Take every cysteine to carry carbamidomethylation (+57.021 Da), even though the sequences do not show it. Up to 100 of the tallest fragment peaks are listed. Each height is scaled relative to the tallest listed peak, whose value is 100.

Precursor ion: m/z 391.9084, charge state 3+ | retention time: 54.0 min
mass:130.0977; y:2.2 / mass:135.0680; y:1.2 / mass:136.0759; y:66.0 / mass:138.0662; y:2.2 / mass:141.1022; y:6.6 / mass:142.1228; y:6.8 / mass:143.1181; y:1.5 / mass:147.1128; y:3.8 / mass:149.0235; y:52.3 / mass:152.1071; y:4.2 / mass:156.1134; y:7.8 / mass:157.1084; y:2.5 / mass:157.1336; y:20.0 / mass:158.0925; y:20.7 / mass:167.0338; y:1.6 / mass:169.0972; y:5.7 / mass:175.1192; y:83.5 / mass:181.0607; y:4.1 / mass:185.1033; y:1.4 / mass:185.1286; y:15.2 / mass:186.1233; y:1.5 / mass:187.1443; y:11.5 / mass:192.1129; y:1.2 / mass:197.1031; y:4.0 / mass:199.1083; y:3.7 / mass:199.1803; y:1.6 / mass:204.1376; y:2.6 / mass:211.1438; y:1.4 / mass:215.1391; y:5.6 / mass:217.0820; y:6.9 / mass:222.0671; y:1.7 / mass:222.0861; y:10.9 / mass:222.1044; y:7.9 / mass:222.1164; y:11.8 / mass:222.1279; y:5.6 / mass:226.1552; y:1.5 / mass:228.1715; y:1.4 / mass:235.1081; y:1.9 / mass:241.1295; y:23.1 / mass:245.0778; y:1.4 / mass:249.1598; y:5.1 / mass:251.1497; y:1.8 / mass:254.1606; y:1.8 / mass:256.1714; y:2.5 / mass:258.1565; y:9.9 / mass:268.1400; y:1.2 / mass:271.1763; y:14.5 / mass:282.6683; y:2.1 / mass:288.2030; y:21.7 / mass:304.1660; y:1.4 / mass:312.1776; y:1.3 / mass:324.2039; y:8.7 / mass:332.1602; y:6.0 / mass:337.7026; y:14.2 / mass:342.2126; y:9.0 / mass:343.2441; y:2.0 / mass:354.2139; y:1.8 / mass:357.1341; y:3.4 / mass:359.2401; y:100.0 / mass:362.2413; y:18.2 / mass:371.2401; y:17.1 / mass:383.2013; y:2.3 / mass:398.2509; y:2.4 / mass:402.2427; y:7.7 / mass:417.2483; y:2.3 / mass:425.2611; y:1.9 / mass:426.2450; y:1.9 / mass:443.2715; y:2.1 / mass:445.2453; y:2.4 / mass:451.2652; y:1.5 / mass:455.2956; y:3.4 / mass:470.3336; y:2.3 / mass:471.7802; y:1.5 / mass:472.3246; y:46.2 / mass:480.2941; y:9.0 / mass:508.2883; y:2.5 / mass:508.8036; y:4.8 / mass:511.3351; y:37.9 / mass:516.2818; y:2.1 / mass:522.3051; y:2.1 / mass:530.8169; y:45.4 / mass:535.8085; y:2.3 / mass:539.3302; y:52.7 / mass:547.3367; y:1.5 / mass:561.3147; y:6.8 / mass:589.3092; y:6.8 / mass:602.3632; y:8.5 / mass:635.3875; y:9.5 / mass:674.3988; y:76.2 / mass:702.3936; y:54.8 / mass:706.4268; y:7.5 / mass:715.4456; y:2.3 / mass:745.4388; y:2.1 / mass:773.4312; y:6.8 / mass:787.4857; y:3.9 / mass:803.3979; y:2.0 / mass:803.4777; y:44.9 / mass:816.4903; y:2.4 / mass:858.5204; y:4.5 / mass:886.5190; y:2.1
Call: LTRPAYIALR (prob. 99%)
PTMs: none; Formula: C54H92N16O13; Monoisotopic mass: 1172.7030 Da; Precursor mass error: +0.3 ppm; Matched intensity: 74%; Bonds covered: 9 of 9; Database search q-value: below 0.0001; Taxon: Cajanus cajan; Residues the ladder does not order: none
Explained peaks: Y immonium = 136.0759; internal PA-CO = 141.1022; y1-H2O = 157.1084; internal IA-CO = 157.1336; y1-NH3 = 158.0925; internal PA = 169.0972; y1 = 175.1192; internal IA = 185.1286; b3++ = 186.1233; a2 = 187.1443; b2 = 215.1391; internal AY = 235.1081; internal RP = 254.1606; internal TR = 258.1565; y2-NH3 = 271.1763; y2 = 288.2030; internal PAY = 332.1602; y3-NH3 = 342.2126; a3 = 343.2441; b3-NH3 = 354.2139; y3 = 359.2401; b3 = 371.2401; y7++ = 402.2427; internal TRPA = 426.2450; internal PAYI = 445.2453; b4-NH3 = 451.2652; y4-NH3 = 455.2956; y8-NH3++ = 471.7802; y4 = 472.3246; y8++ = 480.2941; a5 = 511.3351; internal PAYIA = 516.2818; b5-NH3 = 522.3051; y9++ = 530.8169; b5 = 539.3302; y5 = 635.3875; a6 = 674.3988; b6 = 702.3936; y6 = 706.4268; y7 = 803.4777; a8 = 858.5204; b8 = 886.5190

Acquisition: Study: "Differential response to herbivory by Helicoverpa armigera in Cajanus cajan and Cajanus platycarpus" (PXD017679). Species of origin: Cajanus cajan. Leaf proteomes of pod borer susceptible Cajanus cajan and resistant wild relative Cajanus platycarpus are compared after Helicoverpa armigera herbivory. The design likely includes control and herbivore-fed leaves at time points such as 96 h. The sample: material: leaf. Digestion of the proteins employed trypsin. The data come from Q Exactive HF.